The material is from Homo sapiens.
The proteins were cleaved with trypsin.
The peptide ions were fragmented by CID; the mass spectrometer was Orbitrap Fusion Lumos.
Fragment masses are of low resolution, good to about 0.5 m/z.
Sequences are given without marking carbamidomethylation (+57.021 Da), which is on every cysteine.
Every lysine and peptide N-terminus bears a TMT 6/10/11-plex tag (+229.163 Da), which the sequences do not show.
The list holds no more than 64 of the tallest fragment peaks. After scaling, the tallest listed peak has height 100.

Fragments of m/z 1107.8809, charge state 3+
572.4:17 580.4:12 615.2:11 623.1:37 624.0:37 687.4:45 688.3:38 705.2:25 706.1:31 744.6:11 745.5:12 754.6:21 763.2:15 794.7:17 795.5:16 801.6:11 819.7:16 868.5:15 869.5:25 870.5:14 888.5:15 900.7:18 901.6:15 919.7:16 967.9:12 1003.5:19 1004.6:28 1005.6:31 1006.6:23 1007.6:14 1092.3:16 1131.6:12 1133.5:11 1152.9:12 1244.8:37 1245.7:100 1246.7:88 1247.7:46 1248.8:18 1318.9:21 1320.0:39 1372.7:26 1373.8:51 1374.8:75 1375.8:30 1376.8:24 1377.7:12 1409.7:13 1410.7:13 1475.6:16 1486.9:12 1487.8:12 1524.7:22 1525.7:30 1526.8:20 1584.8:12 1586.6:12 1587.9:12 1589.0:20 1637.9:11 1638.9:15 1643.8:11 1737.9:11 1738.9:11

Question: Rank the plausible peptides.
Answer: VQDDGGSDQNYDIVTIGAPAAHCQGFK
Confidence in the match: almost certain, 99%

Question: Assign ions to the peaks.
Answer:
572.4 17 b3
580.4 12 y3
615.2 11 ?
623.1 37 y9 2+
624.0 37 ?
687.4 45 b4
688.3 38 ?
705.2 25 ?
706.1 31 ?
744.6 11 b5
745.5 12 ?
754.6 21 ?
763.2 15 ?
794.7 17 ?
795.5 16 ?
801.6 11 b6
819.7 16 ?
868.5 15 y5
869.5 25 ?
870.5 14 ?
888.5 15 b7
900.7 18 ?
901.6 15 ?
919.7 16 ?
967.9 12 ?
1003.5 19 b8
1004.6 28 ?
1005.6 31 y6
1006.6 23 y6 isotope
1007.6 14 ?
1092.3 16 ?
1131.6 12 b9
1133.5 11 ?
1152.9 12 ?
1244.8 37 y9
1245.7 100 b10
1246.7 88 b10 isotope
1247.7 46 ?
1248.8 18 ?
1318.9 21 ?
1320.0 39 ?
1372.7 26 y11
1373.8 51 ?
1374.8 75 ?
1375.8 30 ?
1376.8 24 ?
1377.7 12 ?
1409.7 13 ?
1410.7 13 ?
1475.6 16 ?
1486.9 12 ?
1487.8 12 ?
1524.7 22 ?
1525.7 30 ?
1526.8 20 ?
1584.8 12 ?
1586.6 12 ?
1587.9 12 ?
1589.0 20 ?
1637.9 11 ?
1638.9 15 ?
1643.8 11 ?
1737.9 11 ?
1738.9 11 ?

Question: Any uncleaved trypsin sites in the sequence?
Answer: None present.

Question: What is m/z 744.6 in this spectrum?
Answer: That's b5 at m/z 744.6, in other words the first 5 residues (VQDDG), charge 1+.